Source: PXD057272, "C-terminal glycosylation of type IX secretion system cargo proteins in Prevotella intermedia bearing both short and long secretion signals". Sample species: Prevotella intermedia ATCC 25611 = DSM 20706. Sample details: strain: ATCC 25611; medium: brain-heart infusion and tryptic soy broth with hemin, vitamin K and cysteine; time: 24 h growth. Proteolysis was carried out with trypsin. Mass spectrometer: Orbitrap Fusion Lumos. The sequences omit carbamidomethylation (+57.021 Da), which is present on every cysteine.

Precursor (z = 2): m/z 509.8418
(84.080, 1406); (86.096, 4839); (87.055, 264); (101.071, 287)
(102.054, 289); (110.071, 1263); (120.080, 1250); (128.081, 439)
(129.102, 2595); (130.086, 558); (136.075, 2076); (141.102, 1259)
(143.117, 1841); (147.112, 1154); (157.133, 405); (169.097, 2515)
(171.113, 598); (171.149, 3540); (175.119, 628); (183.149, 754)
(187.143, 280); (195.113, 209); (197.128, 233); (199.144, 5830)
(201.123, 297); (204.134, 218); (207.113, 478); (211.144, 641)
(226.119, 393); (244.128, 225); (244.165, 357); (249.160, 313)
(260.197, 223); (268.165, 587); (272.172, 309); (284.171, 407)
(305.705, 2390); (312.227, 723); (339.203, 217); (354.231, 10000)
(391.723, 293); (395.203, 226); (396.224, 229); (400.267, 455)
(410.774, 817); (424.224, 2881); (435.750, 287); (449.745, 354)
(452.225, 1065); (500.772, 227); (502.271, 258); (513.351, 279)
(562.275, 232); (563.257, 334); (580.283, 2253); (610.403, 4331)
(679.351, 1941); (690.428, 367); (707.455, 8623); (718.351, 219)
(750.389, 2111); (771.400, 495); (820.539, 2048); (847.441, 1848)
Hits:
1. VVLPPIKPR - very high
Molecular formula: C49H87N13O10 | Mass error: -0.8 ppm | Bonds covered: 7 of 8 | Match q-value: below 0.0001 | Neutral mass: 1017.669 Da
Assignments: 175.119 (y1), 272.172 (y2), 400.267 (y3), 513.351 (y4), 610.403 (y5), 305.705 (y5²⁺), 707.455 (y6), 354.231 (y6²⁺), 820.539 (y7), 410.774 (y7²⁺), 199.144 (b2), 312.227 (b3), 690.428 (y6-NH3), 171.149 (a2), 183.149 (internal LP-CO), 195.113 (internal PP), 211.144 (internal LP), 84.080 (immonium K-NH3), 86.096 (immonium L/I)
Further peaks fit a co-eluting peptide: GLPAVQGYGR, 2+, precursor 509.28. Ions: 171.113 (b2), 268.165 (b3), 339.203 (b4), 395.203 (y3), 452.225 (y4), 580.283 (y5), 679.351 (y6), 750.389 (y7), 847.441 (y8)